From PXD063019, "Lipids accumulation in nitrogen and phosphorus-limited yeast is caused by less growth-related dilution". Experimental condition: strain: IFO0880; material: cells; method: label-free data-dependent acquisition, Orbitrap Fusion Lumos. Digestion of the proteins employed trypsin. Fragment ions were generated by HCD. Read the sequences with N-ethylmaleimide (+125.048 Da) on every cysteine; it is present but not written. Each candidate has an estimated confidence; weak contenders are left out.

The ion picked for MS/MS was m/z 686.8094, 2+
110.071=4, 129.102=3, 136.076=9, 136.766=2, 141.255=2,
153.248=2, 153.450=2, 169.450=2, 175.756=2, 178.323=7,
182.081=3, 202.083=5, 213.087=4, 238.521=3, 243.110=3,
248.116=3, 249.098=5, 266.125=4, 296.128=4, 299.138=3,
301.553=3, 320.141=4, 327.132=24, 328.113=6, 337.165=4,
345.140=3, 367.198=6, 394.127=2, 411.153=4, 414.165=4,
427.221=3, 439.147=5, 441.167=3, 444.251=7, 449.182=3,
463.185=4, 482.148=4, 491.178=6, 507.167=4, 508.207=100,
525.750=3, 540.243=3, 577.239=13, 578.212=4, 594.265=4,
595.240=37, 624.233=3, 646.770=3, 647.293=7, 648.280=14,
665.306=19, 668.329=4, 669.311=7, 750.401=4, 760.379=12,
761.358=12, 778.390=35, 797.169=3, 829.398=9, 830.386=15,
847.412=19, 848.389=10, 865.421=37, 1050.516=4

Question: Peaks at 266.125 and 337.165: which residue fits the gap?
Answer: The observed gap, 71.040, agrees with the residue mass of alanine (A), 71.037.

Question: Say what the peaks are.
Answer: immonium H 110.07, immonium Y 136.08, y1 182.08, internal PD 213.09, b2-H2O 248.12, b2-NH3 249.10, b2 266.13, y2 296.13, b3-NH3 320.14, internal PDN 327.13, b3 337.17, y3-NH3 394.13, y3 411.15, internal SPDN 414.17, b4-NH3 449.18, y4-NH3 491.18, y4 508.21, b5-NH3 577.24, y5-NH3 578.21, b5 594.27, y5 595.24, b6-H2O 647.29, b6-NH3 648.28, b6 665.31, b7-H2O 760.38, b7-NH3 761.36, b7 778.39, b8-H2O 847.41, b8-NH3 848.39, b8 865.42

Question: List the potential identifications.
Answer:
1. QHAEQAISPDNY [almost certain]

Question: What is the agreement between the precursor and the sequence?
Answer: We calculate m/z 686.8100, so the error is -0.9 ppm.

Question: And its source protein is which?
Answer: DUF7707 domain-containing protein (Rt10032_c10g4276, A0A511KIQ9, Rhodotorula toruloides), residues 273 to 284 (other genes whose proteins hold it: 3).

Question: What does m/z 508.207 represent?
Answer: m/z 508.207 corresponds to y4, i.e. the last 4 residues (PDNY), charge 1+.